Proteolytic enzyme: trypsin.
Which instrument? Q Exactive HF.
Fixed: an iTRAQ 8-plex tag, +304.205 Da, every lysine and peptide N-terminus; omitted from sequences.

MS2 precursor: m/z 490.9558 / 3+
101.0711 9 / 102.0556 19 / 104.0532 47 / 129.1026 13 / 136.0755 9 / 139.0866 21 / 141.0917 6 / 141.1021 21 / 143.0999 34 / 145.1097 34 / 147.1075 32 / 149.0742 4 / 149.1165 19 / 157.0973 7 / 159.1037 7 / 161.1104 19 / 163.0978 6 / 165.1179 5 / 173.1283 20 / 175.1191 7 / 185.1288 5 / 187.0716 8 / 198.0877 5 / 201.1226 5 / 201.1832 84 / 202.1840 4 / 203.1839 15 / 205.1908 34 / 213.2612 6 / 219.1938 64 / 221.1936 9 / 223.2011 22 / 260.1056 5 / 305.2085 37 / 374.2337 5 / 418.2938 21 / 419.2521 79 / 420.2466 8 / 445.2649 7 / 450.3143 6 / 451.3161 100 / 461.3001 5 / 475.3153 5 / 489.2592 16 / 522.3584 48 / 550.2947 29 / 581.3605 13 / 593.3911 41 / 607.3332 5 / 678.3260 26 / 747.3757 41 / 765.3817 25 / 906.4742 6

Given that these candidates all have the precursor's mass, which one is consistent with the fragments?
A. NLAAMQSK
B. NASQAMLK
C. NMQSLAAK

Answer: C

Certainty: almost certain
Peaks accounted for: y1 = 451.3161 | b1 = 419.2521 | y2 = 522.3584 | immonium M = 104.0532 | y3 = 593.3911 | b4-H2O = 747.3757 | b2 = 550.2947 | b4 = 765.3817 | immonium Q = 101.0711